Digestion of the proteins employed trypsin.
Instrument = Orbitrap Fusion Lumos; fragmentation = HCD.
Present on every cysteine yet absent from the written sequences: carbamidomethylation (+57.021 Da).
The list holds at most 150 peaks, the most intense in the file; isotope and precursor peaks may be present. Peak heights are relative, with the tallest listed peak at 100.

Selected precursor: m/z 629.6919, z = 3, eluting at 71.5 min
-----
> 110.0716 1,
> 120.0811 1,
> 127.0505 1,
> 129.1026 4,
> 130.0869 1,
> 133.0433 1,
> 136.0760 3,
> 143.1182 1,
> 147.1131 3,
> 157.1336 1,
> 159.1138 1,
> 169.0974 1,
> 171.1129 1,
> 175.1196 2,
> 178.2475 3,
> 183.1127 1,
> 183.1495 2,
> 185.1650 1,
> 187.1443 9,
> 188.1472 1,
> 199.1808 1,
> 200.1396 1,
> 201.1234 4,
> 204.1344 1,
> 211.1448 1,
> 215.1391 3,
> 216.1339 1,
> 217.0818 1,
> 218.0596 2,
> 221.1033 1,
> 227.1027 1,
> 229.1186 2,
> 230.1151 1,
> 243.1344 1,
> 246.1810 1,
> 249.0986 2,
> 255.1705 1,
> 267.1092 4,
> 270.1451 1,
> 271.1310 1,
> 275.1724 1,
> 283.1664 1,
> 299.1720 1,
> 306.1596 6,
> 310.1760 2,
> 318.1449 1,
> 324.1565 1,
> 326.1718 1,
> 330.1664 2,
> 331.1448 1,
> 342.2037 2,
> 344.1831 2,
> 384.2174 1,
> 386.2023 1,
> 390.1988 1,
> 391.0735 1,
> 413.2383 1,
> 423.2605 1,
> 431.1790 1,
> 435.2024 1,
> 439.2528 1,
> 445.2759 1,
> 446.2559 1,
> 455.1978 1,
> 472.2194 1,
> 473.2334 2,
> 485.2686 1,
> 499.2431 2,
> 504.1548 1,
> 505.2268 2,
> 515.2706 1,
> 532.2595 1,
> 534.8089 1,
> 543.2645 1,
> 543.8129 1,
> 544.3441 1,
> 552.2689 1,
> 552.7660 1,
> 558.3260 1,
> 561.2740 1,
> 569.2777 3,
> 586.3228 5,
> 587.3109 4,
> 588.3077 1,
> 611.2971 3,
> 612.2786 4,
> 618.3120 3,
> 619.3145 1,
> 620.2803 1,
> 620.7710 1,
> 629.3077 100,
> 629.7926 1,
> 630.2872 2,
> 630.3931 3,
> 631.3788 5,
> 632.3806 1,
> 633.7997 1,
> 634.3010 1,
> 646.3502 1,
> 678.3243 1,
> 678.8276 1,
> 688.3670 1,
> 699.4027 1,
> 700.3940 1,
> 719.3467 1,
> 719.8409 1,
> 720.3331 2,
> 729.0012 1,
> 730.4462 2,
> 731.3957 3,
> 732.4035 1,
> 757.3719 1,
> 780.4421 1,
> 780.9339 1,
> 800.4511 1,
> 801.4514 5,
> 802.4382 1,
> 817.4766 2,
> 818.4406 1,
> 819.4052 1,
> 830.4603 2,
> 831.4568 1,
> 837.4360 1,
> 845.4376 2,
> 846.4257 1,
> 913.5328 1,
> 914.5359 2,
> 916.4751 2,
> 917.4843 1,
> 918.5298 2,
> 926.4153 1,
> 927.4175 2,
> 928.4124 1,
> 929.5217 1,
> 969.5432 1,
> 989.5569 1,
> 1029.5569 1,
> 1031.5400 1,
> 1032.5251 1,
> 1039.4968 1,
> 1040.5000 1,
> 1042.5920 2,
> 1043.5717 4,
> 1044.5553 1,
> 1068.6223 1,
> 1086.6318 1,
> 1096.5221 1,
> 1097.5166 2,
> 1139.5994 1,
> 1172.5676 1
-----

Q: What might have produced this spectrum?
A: SKPLFDLPATSVSVQAVK
Reliability: high

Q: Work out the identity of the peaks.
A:
120.08 → immonium F
129.10 → y1-H2O
130.09 → y1-NH3
147.11 → y1
159.11 → y3²⁺
216.13 → b2
246.18 → y2
270.15 → PAT internal
299.17 → VQA internal
326.17 → DLP internal
386.20 → SVQA internal
445.28 → y4
485.27 → b9²⁺
534.81 → y11-H2O²⁺
543.81 → y11²⁺
544.34 → y5
586.32 → PLFDL internal
631.38 → y6
632.38 → y6 M+1
688.37 → b6
730.45 → y7
731.40 → y14²⁺
800.45 → y8-NH3
801.45 → b7
817.48 → y8
918.53 → y9
969.54 → b9
989.56 → y10
1086.63 → y11
1139.60 → b11-H2O